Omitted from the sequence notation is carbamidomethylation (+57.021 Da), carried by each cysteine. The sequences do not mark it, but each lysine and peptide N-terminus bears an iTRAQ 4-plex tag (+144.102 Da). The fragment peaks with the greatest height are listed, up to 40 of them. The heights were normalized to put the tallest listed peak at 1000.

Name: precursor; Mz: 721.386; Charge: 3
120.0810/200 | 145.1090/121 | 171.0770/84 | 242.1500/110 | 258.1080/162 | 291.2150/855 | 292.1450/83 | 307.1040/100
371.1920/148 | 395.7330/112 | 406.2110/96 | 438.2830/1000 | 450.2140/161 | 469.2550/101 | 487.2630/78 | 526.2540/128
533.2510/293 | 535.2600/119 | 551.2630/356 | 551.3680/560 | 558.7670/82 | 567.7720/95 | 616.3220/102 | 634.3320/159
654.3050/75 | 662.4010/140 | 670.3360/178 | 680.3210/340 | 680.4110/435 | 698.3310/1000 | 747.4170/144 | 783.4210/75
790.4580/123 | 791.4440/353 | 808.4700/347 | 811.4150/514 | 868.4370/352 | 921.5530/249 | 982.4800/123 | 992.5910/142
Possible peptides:
1. M[Oxidation]ASTFIGNSTAIQELFK (prob. 40%)
2. M[Oxidation]SATFIGNSTAIQELFK (prob. 30%)
3. MSSTFIGNSTAIQELFK (prob. 20%)
Marked peaks (best match): Imm-F (120.0810), whole tag (145.1090), internal-IQ (242.1500), internal-QE (258.1080), y1 (291.2150), b1 (292.1450), internal-IQE (371.1920), y5-H2O^2 (395.7330), y2 (438.2830), b3 (450.2140), b4-CH4SO (487.2630), b4-H2O (533.2510), b4 (551.2630), y3 (551.3680), b5-CH4SO (634.3320), y4-H2O (662.4010), a5 (670.3360), b5-H2O (680.3210), y4 (680.4110), b5 (698.3310), b6-CH4SO (747.4170), a6 (783.4210), y5-H2O (790.4580), y5-NH3 (791.4440), y5 (808.4700), b6 (811.4150), b7 (868.4370), y6 (921.5530), b8 (982.4800), y7 (992.5910)

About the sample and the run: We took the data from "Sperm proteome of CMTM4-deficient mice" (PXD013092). Taxonomy: Mus musculus. Recorded for this sample: material: sperm; itraq mix: Cmtm4 knockout and wild type. Peptides were generated by digestion with trypsin. MS instrument: Q Exactive.